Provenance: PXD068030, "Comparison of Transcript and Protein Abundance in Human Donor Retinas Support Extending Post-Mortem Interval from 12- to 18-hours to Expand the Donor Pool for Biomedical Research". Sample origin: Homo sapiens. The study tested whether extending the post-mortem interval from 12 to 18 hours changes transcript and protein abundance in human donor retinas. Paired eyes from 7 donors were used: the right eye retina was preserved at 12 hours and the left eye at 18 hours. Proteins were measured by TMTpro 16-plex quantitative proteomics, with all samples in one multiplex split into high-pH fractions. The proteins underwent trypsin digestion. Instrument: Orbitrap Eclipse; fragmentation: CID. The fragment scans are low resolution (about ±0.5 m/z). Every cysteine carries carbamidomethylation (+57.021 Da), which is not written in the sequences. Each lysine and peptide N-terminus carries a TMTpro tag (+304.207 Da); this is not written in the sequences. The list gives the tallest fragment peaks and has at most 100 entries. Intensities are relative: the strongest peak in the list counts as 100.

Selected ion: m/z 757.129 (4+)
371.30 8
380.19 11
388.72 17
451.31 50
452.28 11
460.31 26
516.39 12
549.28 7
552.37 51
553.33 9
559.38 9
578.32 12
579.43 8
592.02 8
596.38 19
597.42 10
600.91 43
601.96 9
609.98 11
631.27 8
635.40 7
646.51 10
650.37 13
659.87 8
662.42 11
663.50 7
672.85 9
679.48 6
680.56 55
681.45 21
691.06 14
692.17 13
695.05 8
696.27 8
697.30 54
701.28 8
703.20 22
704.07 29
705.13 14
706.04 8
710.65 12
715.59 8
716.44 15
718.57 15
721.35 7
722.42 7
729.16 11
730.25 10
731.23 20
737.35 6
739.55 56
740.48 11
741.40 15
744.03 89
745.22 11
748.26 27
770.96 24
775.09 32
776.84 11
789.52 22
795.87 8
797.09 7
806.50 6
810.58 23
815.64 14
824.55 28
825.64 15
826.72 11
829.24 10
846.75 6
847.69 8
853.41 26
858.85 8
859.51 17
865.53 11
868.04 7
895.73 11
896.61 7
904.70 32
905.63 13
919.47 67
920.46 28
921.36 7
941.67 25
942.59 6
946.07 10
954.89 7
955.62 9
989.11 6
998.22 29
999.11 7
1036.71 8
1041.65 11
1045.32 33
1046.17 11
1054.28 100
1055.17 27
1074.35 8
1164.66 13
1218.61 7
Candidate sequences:
#1 FGSYCPTTCGIADFLSTYQTK (firm)
Modifications: only the fixed ones; Calculated monoisotopic mass: 3024.4858 Da; Matched intensity: 43%; Cleavages seen: 15 of 20; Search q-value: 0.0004; Taxon: Homo sapiens; Precursor neutral mass: 3024.487 Da; Order taken from the database: F1-S3, Y4-C5, P6-T7, T17-Y18
Annotation: y16++ 1054.28 | b5 919.47 | y10++ 739.55 | y3 680.56 | y2 552.37 | y1 451.31 | y13++ 904.70 | b11++ 775.09 | y9++ 704.07 | b15++ 998.22 | b5 isotope 920.46 | y12++ 824.55 | b14++ 941.67 | b12++ 810.58 | y3 isotope 681.45 | b3 596.38 | b10++ 718.57 | b4-H2O 741.40 | b3-H2O 578.32 | b16++ 1041.65 | y3-H2O 662.42 | y2 isotope 553.33 | y11++ 795.87 | b13++ 868.04 | y14++ 954.89 | b8 1218.61 | b15-H2O++ 989.11